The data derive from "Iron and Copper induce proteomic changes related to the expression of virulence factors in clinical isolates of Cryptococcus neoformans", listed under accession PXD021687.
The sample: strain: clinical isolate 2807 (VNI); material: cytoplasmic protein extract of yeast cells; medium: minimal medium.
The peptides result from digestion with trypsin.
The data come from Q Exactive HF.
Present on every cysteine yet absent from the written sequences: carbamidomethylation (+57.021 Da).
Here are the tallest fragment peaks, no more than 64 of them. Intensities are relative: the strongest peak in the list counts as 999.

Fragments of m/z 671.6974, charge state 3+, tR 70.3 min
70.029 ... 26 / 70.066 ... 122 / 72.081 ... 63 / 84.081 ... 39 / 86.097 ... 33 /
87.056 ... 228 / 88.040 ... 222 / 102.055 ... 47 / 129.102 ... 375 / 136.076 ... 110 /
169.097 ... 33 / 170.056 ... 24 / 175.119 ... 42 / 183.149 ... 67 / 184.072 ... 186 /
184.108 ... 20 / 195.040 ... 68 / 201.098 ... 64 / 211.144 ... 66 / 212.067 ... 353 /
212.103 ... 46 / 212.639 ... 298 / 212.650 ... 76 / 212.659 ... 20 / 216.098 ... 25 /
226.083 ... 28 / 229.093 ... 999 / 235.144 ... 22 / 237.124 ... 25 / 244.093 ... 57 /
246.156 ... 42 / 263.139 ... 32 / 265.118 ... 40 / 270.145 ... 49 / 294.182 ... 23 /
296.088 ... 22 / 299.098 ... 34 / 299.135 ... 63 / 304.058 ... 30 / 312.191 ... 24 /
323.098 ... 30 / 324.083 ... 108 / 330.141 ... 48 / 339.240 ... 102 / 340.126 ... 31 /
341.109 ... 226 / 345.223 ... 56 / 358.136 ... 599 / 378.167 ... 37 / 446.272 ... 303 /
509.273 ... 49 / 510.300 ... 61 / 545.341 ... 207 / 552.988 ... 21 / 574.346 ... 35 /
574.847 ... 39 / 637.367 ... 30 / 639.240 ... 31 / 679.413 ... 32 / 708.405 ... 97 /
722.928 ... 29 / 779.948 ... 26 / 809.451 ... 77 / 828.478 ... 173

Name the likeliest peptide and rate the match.
NNEPNSPIKPITYVTVAR (firm)

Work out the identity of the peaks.
175.12 -> y1 | 246.16 -> y2 | 345.22 -> y3 | 446.27 -> y4 | 545.34 -> y5 | 708.41 -> y6 | 809.45 -> y7 | 510.30 -> y9^2 | 574.35 -> y10^2 | 679.41 -> y12^2 | 722.93 -> y13^2 | 779.95 -> y14^2 | 828.48 -> y15^2 | 229.09 -> b2 | 358.14 -> b3 | 212.07 -> b2-17 | 340.13 -> b3-18 | 341.11 -> b3-17 | 639.24 -> b6-17 | 87.06 -> a1 | 201.10 -> a2 | 330.14 -> a3 | 183.15 -> PI-28 internal | 184.11 -> PN-28 internal | 211.14 -> PI internal | 212.10 -> PN internal | 216.10 -> NE-28 internal | 226.08 -> NE-18 internal | 235.14 -> YV-28 internal | 237.12 -> TY-28 internal | 244.09 -> NE internal | 263.14 -> YV internal | 265.12 -> TY internal | 294.18 -> PIT-18 internal | 299.14 -> PNS internal | 312.19 -> PIT internal | 339.24 -> PIK internal | 509.27 -> PNSPI internal | 637.37 -> PNSPIK internal | 70.07 -> Imm-P | 72.08 -> Imm-V | 84.08 -> Imm-K-17 | 86.10 -> Imm-L/I | 102.06 -> Imm-E | 136.08 -> Imm-Y | 574.85 -> y10^2 13C

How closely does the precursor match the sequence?
Expected m/z 671.6970; deviation +0.6 ppm.